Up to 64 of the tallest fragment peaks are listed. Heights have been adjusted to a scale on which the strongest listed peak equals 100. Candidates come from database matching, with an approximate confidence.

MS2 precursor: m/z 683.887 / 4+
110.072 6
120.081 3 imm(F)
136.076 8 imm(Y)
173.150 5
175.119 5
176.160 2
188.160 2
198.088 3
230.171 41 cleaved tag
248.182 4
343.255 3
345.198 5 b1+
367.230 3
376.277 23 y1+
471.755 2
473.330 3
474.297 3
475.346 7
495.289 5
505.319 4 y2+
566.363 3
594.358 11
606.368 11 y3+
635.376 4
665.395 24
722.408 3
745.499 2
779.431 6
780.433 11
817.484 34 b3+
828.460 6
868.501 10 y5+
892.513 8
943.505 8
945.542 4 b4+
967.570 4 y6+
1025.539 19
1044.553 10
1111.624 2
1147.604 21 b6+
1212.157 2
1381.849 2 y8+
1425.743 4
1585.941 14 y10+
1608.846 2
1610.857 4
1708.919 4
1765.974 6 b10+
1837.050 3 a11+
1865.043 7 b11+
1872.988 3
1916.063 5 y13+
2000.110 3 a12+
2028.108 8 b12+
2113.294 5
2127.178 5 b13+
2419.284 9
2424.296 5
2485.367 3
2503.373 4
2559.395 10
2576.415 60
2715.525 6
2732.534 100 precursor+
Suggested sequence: [TMT6plex]-DK[TMT6plex]DQSDGFGK[TMT6plex]VYVTEK[TMT6plex], secure
Chemical formula: C111[13C]16H202N24[15N]4O37 | Calculated monoisotopic mass: 2731.5204 Da | Intensity explained: 53% | Cleavages seen: 11 of 15 | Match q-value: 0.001 | Source protein: Scinderin (SCIN, Q9Y6U3) | Location: 349-364 | Measured neutral mass: 2731.519 Da

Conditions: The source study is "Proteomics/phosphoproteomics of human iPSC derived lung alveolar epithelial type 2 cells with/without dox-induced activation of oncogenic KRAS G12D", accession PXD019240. Organism(s): Homo sapiens. Digestion: trypsin. The mass spectrometer used for acquisition was Q Exactive HF-X. Multiply charged fragments may be listed at their singly charged m/z, since the data were charge-deconvoluted.